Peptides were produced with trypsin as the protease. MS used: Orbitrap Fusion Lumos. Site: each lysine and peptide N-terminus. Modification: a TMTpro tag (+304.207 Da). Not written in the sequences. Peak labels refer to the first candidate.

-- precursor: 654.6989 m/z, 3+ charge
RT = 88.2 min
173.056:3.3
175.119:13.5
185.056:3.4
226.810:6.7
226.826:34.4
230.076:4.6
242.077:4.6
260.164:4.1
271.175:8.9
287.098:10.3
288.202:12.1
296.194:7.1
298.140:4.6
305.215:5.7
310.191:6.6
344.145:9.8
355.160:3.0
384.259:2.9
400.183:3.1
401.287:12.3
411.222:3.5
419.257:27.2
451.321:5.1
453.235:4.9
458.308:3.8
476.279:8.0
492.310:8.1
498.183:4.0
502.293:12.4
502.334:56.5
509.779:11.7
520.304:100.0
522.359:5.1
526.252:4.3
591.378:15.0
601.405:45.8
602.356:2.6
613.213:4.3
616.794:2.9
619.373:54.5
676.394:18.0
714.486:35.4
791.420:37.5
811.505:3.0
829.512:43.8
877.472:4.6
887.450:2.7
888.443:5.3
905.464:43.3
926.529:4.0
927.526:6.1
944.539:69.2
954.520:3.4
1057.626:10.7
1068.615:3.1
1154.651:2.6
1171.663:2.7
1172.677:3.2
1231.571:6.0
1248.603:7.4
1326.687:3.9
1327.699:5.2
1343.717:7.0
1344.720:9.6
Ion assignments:
b2 520.30
y8 944.54
y4 502.33
b3 619.37
y5 601.41
y7 829.51
b6 905.46
b5 791.42
y6 714.49
b1 419.26
b4 676.39
a3 591.38
y1 175.12
b2-H2O 502.29
y3 401.29
y2 288.20
y9 1057.63
internal GDN 287.10
internal LDD 344.15
y12 isotope 1344.72
y2-NH3 271.18
a2 492.31
b9 1248.60
y12 1343.72
b9-NH3 1231.57
intact tag 305.22
b6-NH3 888.44
y12-NH3 isotope 1327.70
a6 877.47
internal DN 230.08
y8-H2O 926.53
y12-NH3 1326.69
internal GD 173.06
internal GDNL 400.18
y7-H2O 811.51
y3-NH3 384.26
b6-H2O 887.45
y10 1171.66
What it could be:
- NTVGDNLDDLVTILR (0.99)
Modifications: only the fixed ones; Calculated mass: 1961.0754 Da; Explained intensity: 83%; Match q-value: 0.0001; Stretches of unproven order: none